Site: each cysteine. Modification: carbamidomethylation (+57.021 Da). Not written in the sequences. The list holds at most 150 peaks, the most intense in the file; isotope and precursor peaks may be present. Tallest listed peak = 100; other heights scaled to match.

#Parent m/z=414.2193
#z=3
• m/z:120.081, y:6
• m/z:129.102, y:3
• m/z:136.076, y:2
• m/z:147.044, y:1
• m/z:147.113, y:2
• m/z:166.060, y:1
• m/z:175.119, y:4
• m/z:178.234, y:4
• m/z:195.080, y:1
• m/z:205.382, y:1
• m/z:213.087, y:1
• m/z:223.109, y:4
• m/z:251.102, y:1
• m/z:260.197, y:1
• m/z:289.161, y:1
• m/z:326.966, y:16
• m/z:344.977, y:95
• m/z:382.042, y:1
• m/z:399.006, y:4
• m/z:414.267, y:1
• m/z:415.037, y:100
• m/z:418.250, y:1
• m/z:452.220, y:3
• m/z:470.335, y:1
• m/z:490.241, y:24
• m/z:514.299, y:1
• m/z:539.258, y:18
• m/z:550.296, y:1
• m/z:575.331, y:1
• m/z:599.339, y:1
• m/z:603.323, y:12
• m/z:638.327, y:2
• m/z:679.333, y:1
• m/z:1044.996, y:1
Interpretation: RAFDLVSYNR, probability 99%
Modified residues: none; Theoretical neutral mass: 1239.6360 Da; Precursor mass error: +0.0 ppm; Cleavages seen: 6 of 9; Observed mass: 1239.636 Da; Order not fixed by the main ion series: R1-D4
Peak annotations: 175.119 = y(1), 289.161 = y(2), 452.220 = y(3), 539.258 = y(4), 638.327 = y(5), 490.241 = b(4), 603.323 = b(5), 575.331 = a(5), 120.081 = imm(F), 136.076 = imm(Y)

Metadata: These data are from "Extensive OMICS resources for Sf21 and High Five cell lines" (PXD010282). The study's record names Spodoptera frugiperda and Trichoplusia ni. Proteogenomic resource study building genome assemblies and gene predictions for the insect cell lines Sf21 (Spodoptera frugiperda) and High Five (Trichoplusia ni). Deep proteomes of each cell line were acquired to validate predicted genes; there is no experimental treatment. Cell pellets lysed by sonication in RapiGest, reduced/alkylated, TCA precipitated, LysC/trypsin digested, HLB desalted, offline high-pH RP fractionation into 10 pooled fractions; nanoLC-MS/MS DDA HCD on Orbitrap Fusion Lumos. Sample details: strain: High Five; material: cells; extract: tryptic peptides, high pH reversed-phase prefractionated; method: MaxQuant Andromeda peak list, HCD FTMS. Proteins were proteolysed with trypsin. Fragment m/z values are singly charged equivalents where a charge could be assigned, and as recorded otherwise.